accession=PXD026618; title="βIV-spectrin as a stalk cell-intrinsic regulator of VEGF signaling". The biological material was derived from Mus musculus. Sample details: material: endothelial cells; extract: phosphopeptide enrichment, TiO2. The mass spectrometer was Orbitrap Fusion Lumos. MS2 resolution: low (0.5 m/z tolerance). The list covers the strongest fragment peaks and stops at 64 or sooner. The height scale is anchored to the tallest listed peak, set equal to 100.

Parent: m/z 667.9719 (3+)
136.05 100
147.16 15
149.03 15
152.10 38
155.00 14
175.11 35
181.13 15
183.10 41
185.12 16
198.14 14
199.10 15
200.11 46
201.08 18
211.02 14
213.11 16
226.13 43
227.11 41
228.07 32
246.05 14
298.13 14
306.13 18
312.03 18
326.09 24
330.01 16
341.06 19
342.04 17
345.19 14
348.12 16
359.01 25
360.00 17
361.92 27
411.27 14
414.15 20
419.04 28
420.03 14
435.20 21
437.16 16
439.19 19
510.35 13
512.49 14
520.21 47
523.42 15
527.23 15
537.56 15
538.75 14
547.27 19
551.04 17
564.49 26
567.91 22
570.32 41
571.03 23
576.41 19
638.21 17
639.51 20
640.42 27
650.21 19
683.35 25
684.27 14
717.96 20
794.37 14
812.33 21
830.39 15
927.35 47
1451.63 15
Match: QVPQPS[Phospho]SASLDEYTLMR, low; alternatively QVPQPSS[Phospho]ASLDEYTLMR, very low; alternatively QVPQPSSAS[Phospho]LDEYTLMR, very low
Too few site-determining ions to place the modification firmly.
Taxon: Mus musculus
What each peak is, assuming the first:
136.05 100 imm(Y)
147.16 15 ?
149.03 15 ?
152.10 38 ?
155.00 14 ?
175.11 35 y1
181.13 15 ?
183.10 41 ?
185.12 16 ?
198.14 14 ?
199.10 15 ?
200.11 46 a2
201.08 18 ?
211.02 14 b2-NH3
213.11 16 ?
226.13 43 ?
227.11 41 ?
228.07 32 ?
246.05 14 ?
298.13 14 ?
306.13 18 y2
312.03 18 ?
326.09 24 ?
330.01 16 ?
341.06 19 ?
342.04 17 ?
345.19 14 ?
348.12 16 ?
359.01 25 ?
360.00 17 ?
361.92 27 ?
411.27 14 ?
414.15 20 ?
419.04 28 ?
420.03 14 ?
435.20 21 b4-H2O
437.16 16 ?
439.19 19 ?
510.35 13 ?
512.49 14 ?
520.21 47 y4
523.42 15 ?
527.23 15 ?
537.56 15 ?
538.75 14 ?
547.27 19 ?
551.04 17 ?
564.49 26 y9²⁺
567.91 22 ?
570.32 41 ?
571.03 23 ?
576.41 19 ?
638.21 17 ?
639.51 20 ?
640.42 27 ?
650.21 19 ?
683.35 25 y5
684.27 14 y5 iso1
717.96 20 ?
794.37 14 y6-H2O
812.33 21 y6
830.39 15 y14-H2O²⁺
927.35 47 y7
1451.63 15 y13-H3PO4